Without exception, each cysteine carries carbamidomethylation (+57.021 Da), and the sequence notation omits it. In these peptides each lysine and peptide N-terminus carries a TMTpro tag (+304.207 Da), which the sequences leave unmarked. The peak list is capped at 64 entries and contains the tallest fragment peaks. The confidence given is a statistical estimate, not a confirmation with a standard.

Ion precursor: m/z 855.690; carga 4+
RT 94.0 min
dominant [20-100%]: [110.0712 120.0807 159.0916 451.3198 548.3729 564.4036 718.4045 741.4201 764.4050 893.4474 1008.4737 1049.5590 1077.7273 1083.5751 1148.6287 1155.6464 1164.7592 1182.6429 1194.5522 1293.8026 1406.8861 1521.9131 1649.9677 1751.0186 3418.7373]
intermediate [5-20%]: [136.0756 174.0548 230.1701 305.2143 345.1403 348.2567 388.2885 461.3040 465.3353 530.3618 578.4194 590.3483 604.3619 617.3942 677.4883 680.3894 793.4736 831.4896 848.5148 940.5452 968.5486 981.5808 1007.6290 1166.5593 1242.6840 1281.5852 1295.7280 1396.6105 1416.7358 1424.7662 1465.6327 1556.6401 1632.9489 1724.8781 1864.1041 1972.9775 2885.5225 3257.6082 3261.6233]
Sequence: WSWEDWSDCLTQDLESPKPK, high, 99%
Chemical formula: C136[13C]21H234N30[15N]6O46S; Calculated mass: 3418.7325 Da; Intensity explained: 53%; Bonds covered: 16 of 19; Source protein: Nuclear cap-binding protein subunit 1 (Ncbp1, Q56A27); Precursor neutral mass: 3418.731 Da; Order not fixed by the main ion series: W1-W3, P17-K18
Ions assigned: 159.0916 imm W; 305.2143 intact tag; 345.1403 internal TQD; 451.3198 y1; 530.3618 y2-H2O; 548.3729 y2; 617.3942 internal SPK; 764.4050 b3; 893.4474 b4; 1008.4737 b5; 1077.7273 y4; 1164.7592 y5; 1166.5593 a6; 1194.5522 b6; 1281.5852 b7; 1293.8026 y6; 1396.6105 b8; 1406.8861 y7; 1521.9131 y8; 1556.6401 b9; 1632.9489 y9-NH3; 1649.9677 y9; 1751.0186 y10; 1864.1041 y11

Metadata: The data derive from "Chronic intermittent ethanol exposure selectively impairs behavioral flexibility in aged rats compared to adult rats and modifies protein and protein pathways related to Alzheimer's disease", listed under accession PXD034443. organism=Rattus norvegicus. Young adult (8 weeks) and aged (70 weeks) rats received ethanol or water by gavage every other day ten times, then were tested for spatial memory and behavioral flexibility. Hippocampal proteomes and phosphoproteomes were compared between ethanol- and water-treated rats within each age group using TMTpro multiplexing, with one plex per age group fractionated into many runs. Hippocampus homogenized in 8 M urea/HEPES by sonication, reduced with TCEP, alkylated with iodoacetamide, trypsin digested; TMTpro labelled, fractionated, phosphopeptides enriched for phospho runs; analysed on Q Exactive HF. Experimental condition: material: hippocampus; time: aged (70 weeks old at start); tmt mix: ethanol gavage and water gavage rats; fraction: 17. The protein sample was treated with trypsin for digestion. The mass spectrometer was Q Exactive HF.